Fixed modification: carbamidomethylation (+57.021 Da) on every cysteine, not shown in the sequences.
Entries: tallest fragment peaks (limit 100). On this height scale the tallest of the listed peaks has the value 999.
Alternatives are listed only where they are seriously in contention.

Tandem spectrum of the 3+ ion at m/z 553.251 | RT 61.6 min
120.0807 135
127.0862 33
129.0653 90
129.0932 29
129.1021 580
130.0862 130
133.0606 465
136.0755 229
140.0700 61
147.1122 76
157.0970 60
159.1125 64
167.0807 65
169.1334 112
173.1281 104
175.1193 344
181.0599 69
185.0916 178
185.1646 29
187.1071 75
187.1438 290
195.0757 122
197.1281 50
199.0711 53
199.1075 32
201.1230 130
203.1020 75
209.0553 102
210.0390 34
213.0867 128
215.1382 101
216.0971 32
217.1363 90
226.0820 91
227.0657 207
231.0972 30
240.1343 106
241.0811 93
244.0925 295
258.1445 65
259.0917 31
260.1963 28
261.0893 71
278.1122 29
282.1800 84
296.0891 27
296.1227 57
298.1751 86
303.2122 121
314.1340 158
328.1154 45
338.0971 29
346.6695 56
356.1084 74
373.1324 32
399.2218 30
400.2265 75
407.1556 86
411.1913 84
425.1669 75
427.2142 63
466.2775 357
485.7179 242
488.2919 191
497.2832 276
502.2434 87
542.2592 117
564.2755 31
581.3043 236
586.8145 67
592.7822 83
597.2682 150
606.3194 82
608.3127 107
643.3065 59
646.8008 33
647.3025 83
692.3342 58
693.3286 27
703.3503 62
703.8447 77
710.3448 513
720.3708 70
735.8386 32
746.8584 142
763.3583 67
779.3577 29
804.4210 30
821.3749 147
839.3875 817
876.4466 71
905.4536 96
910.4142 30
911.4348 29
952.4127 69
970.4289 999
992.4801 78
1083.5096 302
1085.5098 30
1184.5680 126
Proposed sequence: DQETTLMEEDYKR
Conf.: 99%
Modifications: none
Elemental formula: C68H108N18O28S
Calculated monoisotopic mass: 1656.7301 Da
Matched intensity: 54%
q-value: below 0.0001
Neutral mass: 1656.731 Da
Interpreted peaks: Y immonium at 136.08 | y1 at 175.12 | TT-H2O internal at 185.09 | TL-CO internal at 187.14 | TL-H2O internal at 197.13 | TT internal at 203.10 | ET-H2O internal at 213.09 | TL internal at 215.14 | a2 at 216.10 | b2-H2O at 226.08 | b2-NH3 at 227.07 | ET internal at 231.10 | EE-H2O internal at 241.08 | b2 at 244.09 | EE internal at 259.09 | ME internal at 261.09 | y2 at 303.21 | y5-H2O++ at 346.67 | b3-NH3 at 356.11 | b3 at 373.13 | y6-H2O++ at 411.19 | y3 at 466.28 | y7++ at 485.72 | y8++ at 542.26 | y4-NH3 at 564.28 | y4 at 581.30 | y9++ at 592.78 | y10++ at 643.31 | y5-H2O at 692.33 | y5 at 710.34 | y6-H2O at 821.37 | y6 at 839.39 | y7-H2O at 952.41 | y7 at 970.43 | y8 at 1083.51 | y9 at 1184.57

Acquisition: The origin of the sample is Mytilus edulis. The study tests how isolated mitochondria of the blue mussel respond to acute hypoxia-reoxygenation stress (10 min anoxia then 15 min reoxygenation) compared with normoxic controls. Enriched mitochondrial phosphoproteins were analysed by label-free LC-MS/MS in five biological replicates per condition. Recorded for this sample: material: digestive gland mitochondria; extract: phosphoprotein enrichment; treatment: hypoxia-reoxygenation (10 min anoxia, 15 min reoxygenation). Peptides were generated by digestion with trypsin. Instrument of acquisition: Q Exactive.